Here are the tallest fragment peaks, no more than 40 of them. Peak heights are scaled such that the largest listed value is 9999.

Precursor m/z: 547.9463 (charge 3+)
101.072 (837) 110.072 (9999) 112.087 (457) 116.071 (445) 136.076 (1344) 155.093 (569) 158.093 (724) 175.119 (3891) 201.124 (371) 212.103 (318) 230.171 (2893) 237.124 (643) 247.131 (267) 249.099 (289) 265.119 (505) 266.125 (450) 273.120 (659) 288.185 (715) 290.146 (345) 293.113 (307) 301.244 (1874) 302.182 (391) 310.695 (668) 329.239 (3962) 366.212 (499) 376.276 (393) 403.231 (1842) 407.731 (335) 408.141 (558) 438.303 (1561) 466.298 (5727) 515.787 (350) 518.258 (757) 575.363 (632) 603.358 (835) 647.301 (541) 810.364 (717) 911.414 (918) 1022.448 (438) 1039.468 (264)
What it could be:
#1 (+229.16)-VHHQTYEDIDR: secure, 99%
Mods: a TMT 6/10/11-plex tag on the N-terminus | Elemental formula: C68[13C]4H109N20[15N]O23 | Calculated mass: 1640.8110 Da | Share of listed intensity explained: 91% | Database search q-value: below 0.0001 | From protein: Small ribosomal subunit protein mS22 (Mrps22, Q9CXW2) | Location: 244-254 | Observed mass: 1640.817 Da | Residues the ladder does not order: none
Peak annotations:
ion	m/z
y1	175.119
y2	290.146
y3	403.231
y4	518.258
y5	647.301
y6	810.364
y7	911.414
y8	1039.468
b1	329.239
b2	466.298
b3	603.358
b3++	302.182
b4++	366.212
y1-NH3	158.093
y2-NH3	273.120
y8-NH3	1022.448
b5-H2O++	407.731
a1	301.244
a2	438.303
a3	575.363
internal-TY-CO	237.124
internal-TY	265.119
internal-HQ	266.125
internal-YE	293.113
internal-YED	408.141
immonium Q	101.072
immonium H	110.072
immonium R-NH3	112.087
immonium Y	136.076
intact tag	230.171

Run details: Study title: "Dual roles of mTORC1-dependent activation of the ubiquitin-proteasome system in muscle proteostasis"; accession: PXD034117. Sample organism: Mus musculus. Experimental condition: material: skeletal muscle. Digestion of the proteins employed trypsin. The data come from Q Exactive HF.